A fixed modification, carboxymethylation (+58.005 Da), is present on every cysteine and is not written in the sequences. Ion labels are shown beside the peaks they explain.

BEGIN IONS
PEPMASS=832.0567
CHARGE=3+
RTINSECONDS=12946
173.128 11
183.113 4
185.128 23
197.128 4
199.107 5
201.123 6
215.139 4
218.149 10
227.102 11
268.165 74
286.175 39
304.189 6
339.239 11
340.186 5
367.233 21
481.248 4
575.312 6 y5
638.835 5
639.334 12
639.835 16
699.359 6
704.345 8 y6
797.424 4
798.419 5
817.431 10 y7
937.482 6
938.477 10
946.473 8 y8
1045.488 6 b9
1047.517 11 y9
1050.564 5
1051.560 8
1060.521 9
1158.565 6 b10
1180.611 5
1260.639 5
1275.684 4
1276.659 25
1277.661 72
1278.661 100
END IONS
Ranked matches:
  MTNLDKDLNLCQTELEADLEK: 0.90
Modifications: only the fixed ones; Cleavages seen: 7 of 20; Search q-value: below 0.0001; Protein's organism: Callithrix jacchus; Neutral mass: 2493.148 Da

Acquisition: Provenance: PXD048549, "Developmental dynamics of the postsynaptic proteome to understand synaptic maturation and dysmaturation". Species listed for the study: Callithrix jacchus and Mus musculus. Recorded for this sample: health: normal; time: adult; extract: postsynaptic density fraction. Peptides were generated by digestion with trypsin. Fragmentation: HCD; instrument: Q Exactive HF-X.